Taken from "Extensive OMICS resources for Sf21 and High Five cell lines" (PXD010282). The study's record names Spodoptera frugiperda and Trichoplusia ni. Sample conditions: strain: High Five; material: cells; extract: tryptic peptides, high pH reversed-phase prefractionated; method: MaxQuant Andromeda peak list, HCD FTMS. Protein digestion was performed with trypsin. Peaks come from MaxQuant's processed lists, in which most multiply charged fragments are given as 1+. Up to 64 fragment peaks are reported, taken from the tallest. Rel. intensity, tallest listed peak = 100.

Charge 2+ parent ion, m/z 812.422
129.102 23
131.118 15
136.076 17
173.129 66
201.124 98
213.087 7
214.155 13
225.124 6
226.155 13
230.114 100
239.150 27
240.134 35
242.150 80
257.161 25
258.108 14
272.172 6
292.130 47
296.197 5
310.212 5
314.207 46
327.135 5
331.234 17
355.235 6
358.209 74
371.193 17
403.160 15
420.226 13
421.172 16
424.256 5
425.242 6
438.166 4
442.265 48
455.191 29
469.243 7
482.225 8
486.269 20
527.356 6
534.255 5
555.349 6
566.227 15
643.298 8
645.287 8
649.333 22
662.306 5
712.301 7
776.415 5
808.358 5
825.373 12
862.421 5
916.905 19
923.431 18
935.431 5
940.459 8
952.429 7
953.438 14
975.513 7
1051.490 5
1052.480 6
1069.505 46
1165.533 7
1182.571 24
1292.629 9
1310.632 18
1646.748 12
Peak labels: 230.114: y2 +PN; 358.209: y3 +K; 486.269: y4 +Q; 649.333: y5 +Y; 940.459: y7 +QY; 1069.505: y8 +E; 1182.571: y9 +I; 1310.632: y10 +Q; 201.124: b2 +SL; 314.207: b3 +L; 442.265: b4 +Q; 555.349: b5 +I; 975.513: b8 +EQY; 213.087: y2-NH3; 469.243: y4-NH3; 923.431: y7-NH3; 1051.490: y8-H2O; 1052.480: y8-NH3; 1292.629: y10-H2O; 296.197: b3-H2O; 424.256: b4-H2O; 425.242: b4-NH3; 173.129: a2; 527.356: a5; 214.155: internal LQ-CO; 226.155: internal KP; 242.150: internal LQ; 257.161: internal QK; 258.108: internal EQ; 292.130: internal QY; 327.135: internal YY; 355.235: internal LLQ; 371.193: internal QIE; 403.160: internal EQY-H2O; 420.226: internal YQK; 421.172: internal EQY; 455.191: internal QYY; 534.255: internal IEQY; 136.076: immonium Y
Best match: SLLQIEQYYQKPN - confident, 99%
PTMs: none | Monoisotopic mass: 1622.8304 Da | Backbone bonds with an ion: 9 of 12 | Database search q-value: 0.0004